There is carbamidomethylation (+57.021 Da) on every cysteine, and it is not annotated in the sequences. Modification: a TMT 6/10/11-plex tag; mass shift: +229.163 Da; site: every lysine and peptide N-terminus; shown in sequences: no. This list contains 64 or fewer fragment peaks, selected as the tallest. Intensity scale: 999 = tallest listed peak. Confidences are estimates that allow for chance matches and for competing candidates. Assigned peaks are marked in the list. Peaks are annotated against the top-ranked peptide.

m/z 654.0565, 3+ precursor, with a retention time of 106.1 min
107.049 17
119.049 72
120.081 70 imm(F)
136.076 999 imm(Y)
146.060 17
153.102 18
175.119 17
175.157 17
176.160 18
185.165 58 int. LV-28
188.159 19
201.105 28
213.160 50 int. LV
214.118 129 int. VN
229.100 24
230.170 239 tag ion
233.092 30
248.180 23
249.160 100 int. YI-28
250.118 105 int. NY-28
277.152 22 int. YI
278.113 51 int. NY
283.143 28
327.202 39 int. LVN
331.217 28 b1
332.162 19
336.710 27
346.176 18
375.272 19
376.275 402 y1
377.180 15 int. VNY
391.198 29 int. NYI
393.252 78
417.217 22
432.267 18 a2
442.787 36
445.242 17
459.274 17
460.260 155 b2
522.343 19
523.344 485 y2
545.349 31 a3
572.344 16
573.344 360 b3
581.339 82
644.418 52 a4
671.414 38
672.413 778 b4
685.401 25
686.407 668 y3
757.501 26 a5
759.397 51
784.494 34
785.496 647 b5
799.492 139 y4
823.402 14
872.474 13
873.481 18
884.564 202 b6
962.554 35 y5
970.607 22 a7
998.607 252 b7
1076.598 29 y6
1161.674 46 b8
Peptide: TELVLVNYIYFK
Probability correct: 0.99
Also possible: nothing close
Mods: only the fixed ones
Molecular formula: C90[13C]8H152N16[15N]2O23
Intensity explained: 88%
Backbone bonds with an ion: 11 of 11

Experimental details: In terms of species, the sample is from Bos taurus. Naturally occurring bovine mastitis was studied by quantifying milk and serum proteome changes in healthy cows, cows with subclinical mastitis and cows with clinical mastitis. Samples from individual cows were TMT sixplex labelled together with a pooled internal standard and analysed by shotgun LC-MS/MS; these runs are the serum sets. Protease: trypsin. Note that the instrument was Q Exactive.